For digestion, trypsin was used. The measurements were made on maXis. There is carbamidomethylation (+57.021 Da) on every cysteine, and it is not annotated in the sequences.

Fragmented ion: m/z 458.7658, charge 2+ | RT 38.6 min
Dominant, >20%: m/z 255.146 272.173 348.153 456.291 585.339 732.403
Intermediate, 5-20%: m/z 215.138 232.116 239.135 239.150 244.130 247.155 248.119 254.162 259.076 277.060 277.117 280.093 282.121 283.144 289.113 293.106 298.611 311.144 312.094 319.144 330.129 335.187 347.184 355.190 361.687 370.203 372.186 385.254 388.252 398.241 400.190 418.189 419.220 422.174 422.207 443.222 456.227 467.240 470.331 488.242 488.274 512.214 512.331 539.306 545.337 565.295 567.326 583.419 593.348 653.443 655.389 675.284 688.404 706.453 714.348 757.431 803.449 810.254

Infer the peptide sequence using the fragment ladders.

From precursor m/z 458.7658 and charge 2+, the neutral mass comes to 915.517 Da.

With water plus a proton (19.018) as the starting point, the y ladder from the C-terminus reads:
y2 272.173: +253.155 = a gap that fits P + R (order open)
y3 385.254: +113.081 = L/I
y4 456.291: +71.037 = A
y5 585.339: +129.048 = E
y6 732.403: +147.064 = F
y7 803.449: +71.046 = A
Delta mass, final y ion to intact peptide (MH+): 113.08 = L/I

So far the sequence reads LAFEAL<gap 253.155>, with masses in place of the unread parts. Any L could be I.

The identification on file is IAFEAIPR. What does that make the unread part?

- PR: calculated 253.154, observed 253.155
Peptide mass: 915.518 Da (calculated).

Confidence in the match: 99%
Labelled peaks: 254.16 y(2)-H2O | 255.15 y(2)-NH3 | 272.17 y(2) | 348.15 internal AFE | 385.25 y(3) | 443.22 b(4)-H2O | 456.29 y(4) | 567.33 y(5)-H2O | 585.34 y(5) | 732.40 y(6) | 803.45 y(7)